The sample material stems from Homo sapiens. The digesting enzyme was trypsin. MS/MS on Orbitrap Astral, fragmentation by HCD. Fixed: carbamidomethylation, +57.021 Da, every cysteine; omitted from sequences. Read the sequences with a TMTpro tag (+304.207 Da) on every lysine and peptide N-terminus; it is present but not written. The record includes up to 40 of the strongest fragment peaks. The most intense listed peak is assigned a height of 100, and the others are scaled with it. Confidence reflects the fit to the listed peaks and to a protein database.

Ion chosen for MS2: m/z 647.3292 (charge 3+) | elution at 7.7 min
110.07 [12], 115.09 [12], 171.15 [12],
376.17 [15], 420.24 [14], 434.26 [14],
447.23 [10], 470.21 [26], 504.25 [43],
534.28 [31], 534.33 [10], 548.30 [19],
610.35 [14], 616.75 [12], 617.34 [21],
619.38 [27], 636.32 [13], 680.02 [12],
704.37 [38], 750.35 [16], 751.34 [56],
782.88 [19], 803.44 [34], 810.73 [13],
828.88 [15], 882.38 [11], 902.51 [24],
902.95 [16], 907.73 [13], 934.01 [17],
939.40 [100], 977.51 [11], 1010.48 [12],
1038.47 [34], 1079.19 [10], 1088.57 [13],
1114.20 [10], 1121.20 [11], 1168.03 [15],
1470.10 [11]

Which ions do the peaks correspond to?
447.23  y4
504.25  y5 +G
617.34  y6 +L
704.37  y7 +S
803.44  y8 +V
902.51  y9 +V
420.24  b1 +D
636.32  b3 +SE
751.34  b4 +D
882.38  b5 +M
939.40  b6 +G
1038.47  b7 +V
1010.48  a7

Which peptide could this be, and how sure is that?
DSEDMGVVVSLGTGNR
Chance of being right: 99%

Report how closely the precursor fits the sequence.
Calc. m/z 647.3287, error +0.8 ppm.

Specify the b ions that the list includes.
b1, b3, b4, b5, b6 and b7.

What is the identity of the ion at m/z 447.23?
At m/z 447.23: y4, corresponding to the last 4 residues (TGNR), charge 1+.

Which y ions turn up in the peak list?
y4, y5, y6, y7, y8 and y9.